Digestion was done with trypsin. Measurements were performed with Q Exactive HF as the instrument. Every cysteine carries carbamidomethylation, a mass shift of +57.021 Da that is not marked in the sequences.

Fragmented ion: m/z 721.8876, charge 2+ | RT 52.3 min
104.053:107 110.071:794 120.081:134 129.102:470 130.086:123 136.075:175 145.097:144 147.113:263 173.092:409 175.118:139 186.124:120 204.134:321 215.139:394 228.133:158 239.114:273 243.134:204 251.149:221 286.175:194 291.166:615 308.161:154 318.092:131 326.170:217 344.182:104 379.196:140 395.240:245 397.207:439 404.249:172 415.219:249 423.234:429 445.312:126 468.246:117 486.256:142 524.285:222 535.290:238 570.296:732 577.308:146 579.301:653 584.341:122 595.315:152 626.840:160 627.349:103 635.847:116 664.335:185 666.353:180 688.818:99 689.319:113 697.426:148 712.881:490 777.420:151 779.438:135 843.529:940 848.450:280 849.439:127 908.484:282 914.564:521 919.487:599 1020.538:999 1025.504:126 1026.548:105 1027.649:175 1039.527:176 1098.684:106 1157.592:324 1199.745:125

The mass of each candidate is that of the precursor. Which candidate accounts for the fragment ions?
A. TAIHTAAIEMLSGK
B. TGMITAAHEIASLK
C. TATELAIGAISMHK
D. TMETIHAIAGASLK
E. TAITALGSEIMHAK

A
The b and y ion matches total 22 for A, 2 for B, 4 for C, 2 for D and 7 for E.

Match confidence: high
Labelled peaks: 104.053 is immonium M, 110.071 is immonium H, 129.102 is y1-H2O, 130.086 is y1-NH3, 145.097 is a2, 147.113 is y1, 173.092 is b2, 186.124 is y2-H2O, 204.134 is y2, 215.139 is internal-IE-CO, 239.114 is internal-HT, 243.134 is internal-IE, 251.149 is internal-IH, 286.175 is b3, 291.166 is y3, 395.240 is a4, 404.249 is y4, 423.234 is b4, 524.285 is b5, 535.290 is y5, 570.296 is y11-H2O^2, 577.308 is b6-H2O, 579.301 is y11^2, 595.315 is b6, 626.840 is y12-H2O^2, 635.847 is y12^2, 664.335 is y6, 666.353 is b7, 712.881 is prec-H2O^2, 777.420 is y7, 779.438 is b8, 848.450 is y8, 908.484 is b9, 919.487 is y9, 1020.538 is y10, 1039.527 is b10, 1157.592 is y11